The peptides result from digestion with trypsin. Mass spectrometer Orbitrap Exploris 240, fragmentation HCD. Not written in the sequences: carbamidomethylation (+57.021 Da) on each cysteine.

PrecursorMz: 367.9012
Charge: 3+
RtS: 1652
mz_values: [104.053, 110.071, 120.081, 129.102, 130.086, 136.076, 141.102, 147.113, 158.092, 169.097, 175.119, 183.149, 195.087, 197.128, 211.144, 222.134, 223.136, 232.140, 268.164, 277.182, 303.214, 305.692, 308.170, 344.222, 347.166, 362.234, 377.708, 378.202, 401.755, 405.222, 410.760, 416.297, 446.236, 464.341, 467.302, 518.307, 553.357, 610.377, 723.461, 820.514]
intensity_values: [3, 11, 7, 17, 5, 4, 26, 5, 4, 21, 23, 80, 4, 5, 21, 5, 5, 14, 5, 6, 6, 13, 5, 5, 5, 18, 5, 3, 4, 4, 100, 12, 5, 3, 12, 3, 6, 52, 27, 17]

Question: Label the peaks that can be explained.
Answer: 110.071 is H immonium | 141.102 is a2 | 158.092 is y1-NH3 | 169.097 is b2 | 175.119 is y1 | 183.149 is internal PL-CO | 195.087 is internal GH | 211.144 is internal PL | 268.164 is internal PLG | 277.182 is y4^2 | 303.214 is y2 | 305.692 is y5^2 | 308.170 is internal LGH | 344.222 is y9^3 | 362.234 is y6^2 | 405.222 is internal PLGH | 410.760 is y7^2 | 416.297 is y3 | 467.302 is y8^2 | 518.307 is internal PLGHI | 553.357 is y4 | 610.377 is y5 | 723.461 is y6 | 820.514 is y7

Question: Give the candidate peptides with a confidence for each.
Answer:
#1 APLPLGHIKR (confidence 99%)